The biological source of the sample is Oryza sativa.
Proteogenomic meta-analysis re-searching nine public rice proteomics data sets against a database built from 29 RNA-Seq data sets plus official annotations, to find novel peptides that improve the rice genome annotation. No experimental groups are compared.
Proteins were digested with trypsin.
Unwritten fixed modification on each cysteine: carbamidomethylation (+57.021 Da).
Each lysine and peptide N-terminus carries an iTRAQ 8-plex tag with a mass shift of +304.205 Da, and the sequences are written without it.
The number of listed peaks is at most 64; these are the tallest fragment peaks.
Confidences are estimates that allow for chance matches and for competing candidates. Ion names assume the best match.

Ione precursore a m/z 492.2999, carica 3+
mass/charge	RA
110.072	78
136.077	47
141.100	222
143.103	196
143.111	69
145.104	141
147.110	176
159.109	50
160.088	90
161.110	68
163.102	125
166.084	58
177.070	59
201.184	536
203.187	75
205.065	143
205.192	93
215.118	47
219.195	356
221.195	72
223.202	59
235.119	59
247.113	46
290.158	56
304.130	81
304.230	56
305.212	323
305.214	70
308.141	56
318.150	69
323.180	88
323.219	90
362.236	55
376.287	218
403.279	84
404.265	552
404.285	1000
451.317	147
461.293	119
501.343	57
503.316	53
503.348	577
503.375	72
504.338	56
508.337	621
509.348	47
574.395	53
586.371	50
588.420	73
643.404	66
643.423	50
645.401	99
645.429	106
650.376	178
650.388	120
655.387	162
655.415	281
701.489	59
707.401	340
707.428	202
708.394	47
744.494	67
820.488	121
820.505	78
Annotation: 304.130: int. VM(ox)G, 305.212: tag ion, 318.150: int. M(ox)GL, 376.287: a1, 404.285: b1, 451.317: y1, 503.348: b2, 508.337: y2, 643.404: b4-64, 650.388: b3, 655.415: y3, 707.401: b4, 820.488: b5
Potential peptides:
  VVM(ox)GLFGK | 0.99
Mods: oxidation on M3; Monoisotopic mass: 1473.8839 Da; Precursor mass error: -4.1 ppm; Intensity explained: 41%; Backbone bonds with an ion: 7 of 7